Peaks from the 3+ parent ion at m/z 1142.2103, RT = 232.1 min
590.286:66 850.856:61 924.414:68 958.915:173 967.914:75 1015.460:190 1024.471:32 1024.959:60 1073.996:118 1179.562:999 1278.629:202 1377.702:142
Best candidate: AYSMVSAPHDEHLDFFSIVVPGGEFTSELSR (60%)
Observed mass: 3423.609 Da
Annotated peaks: {"y11(2+)": 590.286, "b15(2+)": 850.856, "b16(2+)": 924.414, "b17-18(2+)": 958.915, "b17(2+)": 967.914, "b18-18(2+)": 1015.460, "b18(2+)": 1024.471, "b19(2+)": 1073.996, "y11": 1179.562, "y12": 1278.629, "y13": 1377.702}

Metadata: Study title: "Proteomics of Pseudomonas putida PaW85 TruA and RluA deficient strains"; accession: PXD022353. Biological source: Pseudomonas putida KT2440. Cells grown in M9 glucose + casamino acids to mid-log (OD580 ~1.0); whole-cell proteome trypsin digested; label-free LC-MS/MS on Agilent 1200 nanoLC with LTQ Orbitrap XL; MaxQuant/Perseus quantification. Sample conditions: strain: PaW85 (KT2440 isogenic); material: whole cells; genotype: truA deletion; medium: M9 glucose + casamino acids; time: mid-log phase. The enzyme used for digestion was trypsin. Tandem mass spectra were obtained on LTQ Orbitrap XL.